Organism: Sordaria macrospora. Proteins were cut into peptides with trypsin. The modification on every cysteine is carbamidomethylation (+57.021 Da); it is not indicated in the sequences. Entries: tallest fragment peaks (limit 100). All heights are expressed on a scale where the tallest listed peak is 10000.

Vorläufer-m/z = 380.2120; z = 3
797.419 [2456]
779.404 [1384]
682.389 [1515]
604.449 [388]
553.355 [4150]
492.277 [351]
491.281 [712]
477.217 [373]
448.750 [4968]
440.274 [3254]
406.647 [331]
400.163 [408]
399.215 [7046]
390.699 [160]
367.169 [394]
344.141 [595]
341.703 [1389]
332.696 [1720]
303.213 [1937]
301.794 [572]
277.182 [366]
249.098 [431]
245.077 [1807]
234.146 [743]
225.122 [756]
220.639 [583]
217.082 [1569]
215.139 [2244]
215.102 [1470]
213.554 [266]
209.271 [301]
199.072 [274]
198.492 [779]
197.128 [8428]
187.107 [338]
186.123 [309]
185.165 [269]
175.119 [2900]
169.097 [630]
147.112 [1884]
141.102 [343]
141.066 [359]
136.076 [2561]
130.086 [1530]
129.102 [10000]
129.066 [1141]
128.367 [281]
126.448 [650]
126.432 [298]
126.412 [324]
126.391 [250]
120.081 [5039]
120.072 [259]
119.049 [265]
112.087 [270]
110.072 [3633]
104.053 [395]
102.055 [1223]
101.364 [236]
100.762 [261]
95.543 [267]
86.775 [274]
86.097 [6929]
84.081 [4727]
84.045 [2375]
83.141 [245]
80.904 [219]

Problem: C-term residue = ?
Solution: Arginine, R.

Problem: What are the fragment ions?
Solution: 175.12 -> y1 +R, 303.21 -> y2 +K, 440.27 -> y3 +H, 220.64 -> y3(2+), 553.36 -> y4 +L, 277.18 -> y4(2+), 341.70 -> y5(2+) +E, 797.42 -> y6 +D, 399.22 -> y6(2+), 448.75 -> y7(2+) +V, 332.70 -> y5-H2O(2+), 390.70 -> y6-NH3(2+), 225.12 -> b2-H2O, 102.06 -> a1, 215.14 -> a2, 187.11 -> int(VD-CO), 215.10 -> int(VD), 217.08 -> int(DE-CO), 245.08 -> int(DE), 84.05 -> E-H2O immonium, 84.08 -> K-NH3 immonium, 86.10 -> L/I immonium, 110.07 -> H immonium, 112.09 -> R-NH3 immonium

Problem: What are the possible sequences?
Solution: ELVDELHKR
How sure: high

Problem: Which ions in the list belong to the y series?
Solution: y1, y2, y3, y4, y5, y6 and y7.